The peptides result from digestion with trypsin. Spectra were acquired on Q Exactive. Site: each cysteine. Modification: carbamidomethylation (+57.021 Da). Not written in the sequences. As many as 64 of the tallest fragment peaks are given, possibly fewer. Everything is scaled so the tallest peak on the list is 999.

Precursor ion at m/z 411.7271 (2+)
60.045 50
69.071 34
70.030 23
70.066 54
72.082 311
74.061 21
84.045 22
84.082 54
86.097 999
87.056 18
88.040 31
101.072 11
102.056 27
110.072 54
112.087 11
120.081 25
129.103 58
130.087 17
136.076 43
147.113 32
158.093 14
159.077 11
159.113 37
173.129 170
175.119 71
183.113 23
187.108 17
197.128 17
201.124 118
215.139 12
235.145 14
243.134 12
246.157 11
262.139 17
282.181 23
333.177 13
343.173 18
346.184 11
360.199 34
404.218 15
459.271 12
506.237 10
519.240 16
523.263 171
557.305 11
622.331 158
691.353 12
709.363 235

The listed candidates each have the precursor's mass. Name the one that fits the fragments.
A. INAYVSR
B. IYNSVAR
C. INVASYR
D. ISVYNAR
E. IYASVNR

Option D: ISVYNAR. A count of matched b and y ions gives 2 for A, 3 for B, 2 for C, 7 for D and 2 for E.

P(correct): 0.99
Peaks accounted for: y(1) at 175.119, y(2) at 246.157, y(3) at 360.199, y(4) at 523.263, y(5) at 622.331, y(6) at 709.363, b(2) at 201.124, y(1)-NH3 at 158.093, y(3)-NH3 at 343.173, y(4)-NH3 at 506.237, y(6)-H2O at 691.353, y(6)-H2O++ at 346.184, b(2)-H2O at 183.113, b(3)-H2O at 282.181, a(2) at 173.129, SV-CO internal at 159.113, SV internal at 187.108, imm(S) at 60.045, imm(V) at 72.082, imm(L/I) at 86.097, imm(N) at 87.056, imm(R-NH3) at 112.087, imm(Y) at 136.076